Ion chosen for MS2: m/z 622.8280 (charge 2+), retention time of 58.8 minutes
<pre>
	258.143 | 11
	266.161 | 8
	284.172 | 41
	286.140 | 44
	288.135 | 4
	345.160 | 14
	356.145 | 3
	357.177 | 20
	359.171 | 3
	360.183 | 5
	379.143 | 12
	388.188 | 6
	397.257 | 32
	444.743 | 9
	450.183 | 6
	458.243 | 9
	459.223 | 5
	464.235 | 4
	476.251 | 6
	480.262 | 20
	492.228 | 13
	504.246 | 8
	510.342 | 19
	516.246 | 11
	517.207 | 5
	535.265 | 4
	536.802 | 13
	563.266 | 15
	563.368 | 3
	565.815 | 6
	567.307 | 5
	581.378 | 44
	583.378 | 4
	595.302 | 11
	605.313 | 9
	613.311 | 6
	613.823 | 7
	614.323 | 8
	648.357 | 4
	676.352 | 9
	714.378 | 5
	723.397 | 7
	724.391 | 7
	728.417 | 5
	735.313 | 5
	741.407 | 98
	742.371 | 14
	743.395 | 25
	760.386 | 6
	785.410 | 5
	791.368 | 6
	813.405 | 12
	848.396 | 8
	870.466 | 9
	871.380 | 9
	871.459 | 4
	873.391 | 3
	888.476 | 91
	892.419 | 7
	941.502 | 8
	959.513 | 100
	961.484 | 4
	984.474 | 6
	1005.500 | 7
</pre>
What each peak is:
258.143  a3
266.161  y2-H2O
284.172  y2
286.140  b3
345.160  C(cam)AL internal
357.177  b4
379.143  AFC(cam) internal
397.257  y3
444.743  y7^2
450.183  AFC(cam)A internal
458.243  C(cam)ALI internal
476.251  a5
480.262  y8^2
492.228  LAFC(cam) internal
504.246  b5
510.342  y4
536.802  y9^2
581.378  y5
613.823  p-H2O^2
614.323  p-H2O^2 13C
735.313  b7
741.407  y6
848.396  b8
888.476  y7
959.513  y8
961.484  b9
Interpretation: DGLAFC(cam)ALIHK, probability 0.99
Mods: carbamidomethylation on C6; Chemical formula: C56H89N15O15S; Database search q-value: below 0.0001

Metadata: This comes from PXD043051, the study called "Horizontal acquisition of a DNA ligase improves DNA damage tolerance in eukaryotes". The analysed material came from Adineta vaga. Recorded for this sample: material: whole animal soluble protein extract. The proteins were cleaved with trypsin. Acquisition was done on timsTOF Pro.